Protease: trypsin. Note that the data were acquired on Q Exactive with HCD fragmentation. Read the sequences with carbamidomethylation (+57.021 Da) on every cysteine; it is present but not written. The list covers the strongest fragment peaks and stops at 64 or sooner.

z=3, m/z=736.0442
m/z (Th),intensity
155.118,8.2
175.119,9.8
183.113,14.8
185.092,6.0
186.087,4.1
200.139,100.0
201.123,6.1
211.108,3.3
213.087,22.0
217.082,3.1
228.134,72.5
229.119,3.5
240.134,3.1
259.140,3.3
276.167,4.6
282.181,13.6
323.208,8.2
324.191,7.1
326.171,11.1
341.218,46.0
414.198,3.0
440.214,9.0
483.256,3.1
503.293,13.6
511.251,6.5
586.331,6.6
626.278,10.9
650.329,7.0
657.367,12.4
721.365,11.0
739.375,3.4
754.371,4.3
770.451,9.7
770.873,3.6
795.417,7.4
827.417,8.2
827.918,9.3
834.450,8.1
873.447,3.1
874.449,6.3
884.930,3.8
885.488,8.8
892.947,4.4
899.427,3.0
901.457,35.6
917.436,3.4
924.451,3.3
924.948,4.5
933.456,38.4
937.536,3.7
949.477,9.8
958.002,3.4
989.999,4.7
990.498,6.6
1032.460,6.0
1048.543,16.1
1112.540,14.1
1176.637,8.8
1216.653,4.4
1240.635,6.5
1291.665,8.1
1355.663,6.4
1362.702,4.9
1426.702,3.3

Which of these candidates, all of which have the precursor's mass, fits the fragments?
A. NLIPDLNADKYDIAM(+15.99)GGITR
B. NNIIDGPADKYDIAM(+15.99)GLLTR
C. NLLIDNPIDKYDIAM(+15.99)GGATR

A. b and y ion matches: 18 for A, 2 for B and 8 for C.

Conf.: confident, 99%
Annotated peaks: 175.119 (y1) | 185.092 (PD-CO internal) | 186.087 (NA internal) | 200.139 (a2) | 201.123 (DL-CO internal) | 211.108 (b2-NH3) | 213.087 (PD internal) | 228.134 (b2) | 229.119 (DL internal) | 259.140 (y2-NH3) | 276.167 (y2) | 323.208 (b3-H2O) | 324.191 (b3-NH3) | 326.171 (IPD internal) | 341.218 (b3) | 414.198 (DLNA internal) | 440.214 (PDLN internal) | 503.293 (y5) | 511.251 (PDLNA internal) | 586.331 (y6-CH4SO) | 626.278 (PDLNAD internal) | 650.329 (y6) | 657.367 (y7-CH4SO) | 721.365 (y7) | 770.451 (y8-CH4SO) | 770.873 (y14++) | 795.417 (y15-CH4SO++) | 827.417 (y15++) | 827.918 (y15++ isotope) | 834.450 (y8) | 884.930 (y16++) | 901.457 (y17-CH4SO++) | 924.451 (y17-H2O++) | 924.948 (y17-NH3++) | 933.456 (y17++) | 949.477 (y9) | 958.002 (y18-CH4SO++) | 989.999 (y18++) | 990.498 (y18++ isotope) | 1048.543 (y10-CH4SO) | 1112.540 (y10) | 1176.637 (y11-CH4SO) | 1240.635 (y11) | 1291.665 (y12-CH4SO) | 1355.663 (y12) | 1362.702 (y13-CH4SO) | 1426.702 (y13)